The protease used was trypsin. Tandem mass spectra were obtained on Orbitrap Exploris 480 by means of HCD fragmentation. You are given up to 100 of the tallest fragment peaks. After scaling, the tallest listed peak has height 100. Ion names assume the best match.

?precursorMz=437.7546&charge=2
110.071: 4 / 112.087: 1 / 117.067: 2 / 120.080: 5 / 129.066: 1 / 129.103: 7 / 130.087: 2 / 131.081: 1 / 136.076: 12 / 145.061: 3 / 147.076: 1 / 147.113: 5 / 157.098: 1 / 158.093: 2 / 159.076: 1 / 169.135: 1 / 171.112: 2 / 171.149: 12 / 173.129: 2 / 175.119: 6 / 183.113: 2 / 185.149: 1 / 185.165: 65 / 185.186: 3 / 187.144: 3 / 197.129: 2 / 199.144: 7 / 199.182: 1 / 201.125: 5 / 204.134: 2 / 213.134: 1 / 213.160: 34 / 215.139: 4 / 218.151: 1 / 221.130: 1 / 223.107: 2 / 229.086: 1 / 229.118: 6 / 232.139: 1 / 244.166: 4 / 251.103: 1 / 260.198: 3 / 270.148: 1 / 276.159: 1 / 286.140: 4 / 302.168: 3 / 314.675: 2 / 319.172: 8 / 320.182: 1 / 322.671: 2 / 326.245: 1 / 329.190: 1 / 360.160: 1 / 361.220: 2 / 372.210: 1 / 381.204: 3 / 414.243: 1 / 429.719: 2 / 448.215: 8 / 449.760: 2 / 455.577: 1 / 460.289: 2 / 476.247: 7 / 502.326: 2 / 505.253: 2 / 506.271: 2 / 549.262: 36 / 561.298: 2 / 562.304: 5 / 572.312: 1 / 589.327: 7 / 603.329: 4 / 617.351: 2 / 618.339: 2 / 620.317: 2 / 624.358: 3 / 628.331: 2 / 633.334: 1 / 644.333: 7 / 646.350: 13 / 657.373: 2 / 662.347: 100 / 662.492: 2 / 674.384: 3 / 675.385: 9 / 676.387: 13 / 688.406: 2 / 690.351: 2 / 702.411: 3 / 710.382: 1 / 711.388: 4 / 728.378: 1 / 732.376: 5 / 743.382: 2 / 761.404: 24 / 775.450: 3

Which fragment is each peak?
112.087 is immonium R-NH3 | 117.067 is internal SG-CO | 145.061 is internal SG | 158.093 is y1-NH3+ | 175.119 is y1+ | 185.165 is a2+ | 187.144 is internal LT-CO | 197.129 is internal LT-H2O | 213.160 is b2+ | 215.139 is internal LT | 232.139 is y2+ | 319.172 is y3+ | 322.671 is y6-H2O++ | 326.245 is b3+ | 372.210 is y7-H2O++ | 448.215 is y4+ | 549.262 is y5+ | 644.333 is y6-H2O+ | 662.347 is y6+

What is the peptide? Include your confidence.
IVLTESGR (near certain, 99%)

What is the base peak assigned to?
m/z 662.347 represents y6+, namely the last 6 residues (LTESGR), charge 1+.